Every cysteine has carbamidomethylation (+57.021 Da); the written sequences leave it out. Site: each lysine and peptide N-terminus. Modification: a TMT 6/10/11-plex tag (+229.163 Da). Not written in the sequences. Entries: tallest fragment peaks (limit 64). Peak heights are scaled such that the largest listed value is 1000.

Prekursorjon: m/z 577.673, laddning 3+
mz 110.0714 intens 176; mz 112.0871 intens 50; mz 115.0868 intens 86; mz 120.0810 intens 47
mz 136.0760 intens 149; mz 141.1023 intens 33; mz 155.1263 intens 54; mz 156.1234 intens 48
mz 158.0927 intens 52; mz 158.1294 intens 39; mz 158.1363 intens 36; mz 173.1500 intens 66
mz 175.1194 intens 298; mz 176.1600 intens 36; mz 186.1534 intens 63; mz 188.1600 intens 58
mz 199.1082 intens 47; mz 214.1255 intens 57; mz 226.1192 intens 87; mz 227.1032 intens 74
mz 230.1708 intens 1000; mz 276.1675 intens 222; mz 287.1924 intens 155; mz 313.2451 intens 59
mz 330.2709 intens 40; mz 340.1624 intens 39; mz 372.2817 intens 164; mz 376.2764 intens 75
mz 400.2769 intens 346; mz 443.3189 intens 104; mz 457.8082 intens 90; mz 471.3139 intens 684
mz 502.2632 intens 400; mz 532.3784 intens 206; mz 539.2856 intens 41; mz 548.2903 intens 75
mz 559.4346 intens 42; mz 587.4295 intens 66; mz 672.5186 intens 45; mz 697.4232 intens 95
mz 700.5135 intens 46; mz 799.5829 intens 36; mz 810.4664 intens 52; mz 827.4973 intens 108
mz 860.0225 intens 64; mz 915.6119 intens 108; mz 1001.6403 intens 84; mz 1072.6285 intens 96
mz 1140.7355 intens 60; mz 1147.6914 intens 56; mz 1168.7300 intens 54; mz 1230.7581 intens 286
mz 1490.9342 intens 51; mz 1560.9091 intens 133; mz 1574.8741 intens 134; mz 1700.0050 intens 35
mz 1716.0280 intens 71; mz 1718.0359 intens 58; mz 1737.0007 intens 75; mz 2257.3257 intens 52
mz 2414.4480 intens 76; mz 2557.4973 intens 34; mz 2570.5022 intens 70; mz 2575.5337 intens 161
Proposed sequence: KLVDSLDPETR (firm, 99%)
Modified residues: only the fixed ones | Share of listed intensity explained: 32% | Bond coverage: 8 of 10 | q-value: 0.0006 | From protein: Mitochondrial intermediate peptidase (MIPEP, Q99797) | Protein's organism: Homo sapiens | Observed mass: 1729.997 Da
Assignments: 112.0871 imm(R-NH3), 158.0927 y1-NH3, 175.1194 y1, 230.1708 intact tag, 276.1675 y2, 457.8082 b4++, 502.2632 y4, 559.4346 a1, 587.4295 b1, 672.5186 a2, 700.5135 b2, 799.5829 b3, 1001.6403 b5

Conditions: Sample organism: Homo sapiens. Conditions of this sample: strain: iPSC line with NKX2-1 GFP and SFTPC tdTomato reporters; material: iPSC-derived alveolar epithelial type 2 cells; genotype: doxycycline-inducible KRAS G12D in AAVS1; extract: whole proteome; tmt mix: doxycycline vs vehicle. Cleaved with trypsin. Spectra from Q Exactive HF-X. Processing: isotope clusters collapsed and converted to charge 1; other peaks left as measured.